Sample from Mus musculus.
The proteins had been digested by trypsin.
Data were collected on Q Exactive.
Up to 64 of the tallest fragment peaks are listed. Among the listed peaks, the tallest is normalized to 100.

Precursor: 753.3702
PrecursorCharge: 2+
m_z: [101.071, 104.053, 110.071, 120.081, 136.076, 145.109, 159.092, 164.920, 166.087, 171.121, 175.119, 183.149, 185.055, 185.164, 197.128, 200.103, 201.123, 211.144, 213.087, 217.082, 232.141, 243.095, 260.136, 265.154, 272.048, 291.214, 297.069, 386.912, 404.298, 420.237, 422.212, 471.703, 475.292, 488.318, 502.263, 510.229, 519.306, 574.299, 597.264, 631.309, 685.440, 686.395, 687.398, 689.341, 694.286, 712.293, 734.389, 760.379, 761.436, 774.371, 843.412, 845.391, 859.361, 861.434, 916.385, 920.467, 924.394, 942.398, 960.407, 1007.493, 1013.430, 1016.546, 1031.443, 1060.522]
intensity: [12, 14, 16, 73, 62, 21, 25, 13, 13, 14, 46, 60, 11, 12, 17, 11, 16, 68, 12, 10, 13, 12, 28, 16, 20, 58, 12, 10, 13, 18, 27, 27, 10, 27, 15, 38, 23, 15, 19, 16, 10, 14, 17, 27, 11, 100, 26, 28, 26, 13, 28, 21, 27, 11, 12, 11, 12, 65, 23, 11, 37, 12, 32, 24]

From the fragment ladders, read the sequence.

The uncharged mass of the precursor at m/z 753.3702 (2+) is 1504.726 Da.

Beginning at water plus a proton (19.018), read the y ions from the C-terminus:
y1 166.087: +147.069 = F
y2 265.154: +99.067 = V
y4 475.292: +210.138 = a gap that may be L/I + P (this step gives no order)
Step from the final y ion to the whole peptide (MH+): 1030.44 = an unread stretch

b series, N-terminal residue first, counted from a proton (1.007):
b1 232.141: +231.134 = S with the terminal +144.10
b3 510.229: +278.088 = a gap that may be D + Y, or M + M(+15.99) (this step gives no order)
b4 597.264: +87.035 = S
b5 712.293: +115.029 = D
b6 859.361: +147.068 = F
b7 960.407: +101.046 = T
b8 1031.443: +71.036 = A

These steps get as far as (+144.10)-S{278.088}SDFTA{210.138}VF, leaving the gaps open.

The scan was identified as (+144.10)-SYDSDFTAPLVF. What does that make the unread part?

278.088 Da is YD, whose residues add up to 278.090.
210.138 Da is PL, whose residues add up to 210.137.
Calculated mass 1504.721 Da; observed 1504.726 Da.

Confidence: 0.99
Identified fragments: 166.087 = y1 +F, 265.154 = y2 +V, 475.292 = y4 +PL, 232.141 = b1 +(+144.10)-S, 510.229 = b3 +YD, 597.264 = b4 +S, 712.293 = b5 +D, 859.361 = b6 +F, 960.407 = b7 +T, 1031.443 = b8 +A, 694.286 = b5-H2O, 942.398 = b7-H2O, 1013.430 = b8-H2O, 120.081 = imm F, 136.076 = imm Y, 145.109 = tag ion